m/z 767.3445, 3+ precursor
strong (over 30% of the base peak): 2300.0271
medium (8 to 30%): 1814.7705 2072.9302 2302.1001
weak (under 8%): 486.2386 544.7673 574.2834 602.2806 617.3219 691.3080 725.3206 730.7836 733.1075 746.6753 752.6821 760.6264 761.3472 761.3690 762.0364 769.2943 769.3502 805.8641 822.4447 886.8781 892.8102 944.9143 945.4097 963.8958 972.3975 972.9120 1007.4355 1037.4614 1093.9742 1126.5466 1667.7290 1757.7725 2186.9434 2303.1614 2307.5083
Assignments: 617.3219 is y(5)+, 544.7673 is y(9)++, 602.2806 is y(10)++, 1814.7705 is y(14)+, 691.3080 is y(16)+++, 2186.9434 is y(17)+, 1093.9742 is y(17)++, 963.8958 is y(15)-NH3++, 761.3472 is parent-H2O+++, 2300.0271 is parent+
Suggested sequence: LDKEFYED(+57.02)DDRAEAEEIR [15%]; LDKEFYE(+57.02)DDDRAEAEEIR [15%]; something unlisted [70%]
Too few site-determining ions to place the modification firmly.
Neutral mass: 2299.012 Da

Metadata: Species: Mus musculus. Sample details: material: sperm; genotype: wild type; extract: urea lysate, trypsin digest. Enzyme: trypsin. The spectra were recorded on timsTOF Pro.